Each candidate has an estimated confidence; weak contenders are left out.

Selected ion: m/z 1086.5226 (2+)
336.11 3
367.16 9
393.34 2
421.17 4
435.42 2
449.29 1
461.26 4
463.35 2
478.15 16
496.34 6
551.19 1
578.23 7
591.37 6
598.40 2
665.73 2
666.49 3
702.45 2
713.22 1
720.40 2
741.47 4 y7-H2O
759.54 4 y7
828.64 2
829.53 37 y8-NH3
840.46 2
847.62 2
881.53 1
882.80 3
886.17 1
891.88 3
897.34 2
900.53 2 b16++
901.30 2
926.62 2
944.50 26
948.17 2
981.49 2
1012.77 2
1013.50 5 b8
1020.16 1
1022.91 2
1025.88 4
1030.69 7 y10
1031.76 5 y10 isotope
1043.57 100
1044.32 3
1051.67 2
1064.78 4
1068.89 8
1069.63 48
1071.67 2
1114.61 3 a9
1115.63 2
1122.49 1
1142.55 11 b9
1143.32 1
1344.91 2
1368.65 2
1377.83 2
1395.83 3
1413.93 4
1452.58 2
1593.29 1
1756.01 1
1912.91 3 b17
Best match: MREYFTGQEPSSPSMALLK (prob. 0.90)
PTMs: none
Theoretical neutral mass: 2171.0391 Da
Share of listed intensity explained: 20%
Backbone bonds with an ion: 5 of 18
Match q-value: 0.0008
From protein: Bacilliredoxin BrxA (brxA, P54170)
Residues: 93-111
Taxon: Bacillus subtilis

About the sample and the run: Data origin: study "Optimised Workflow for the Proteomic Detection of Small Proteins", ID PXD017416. The sample material stems from Bacillus subtilis subsp. subtilis str. 168. Sample details: strain: 168 trp+; material: cells; extract: Lys-C digest; method: LTQ Orbitrap Elite, CID. How were the ions fragmented? By CID. Fragment tolerance: 0.5 m/z.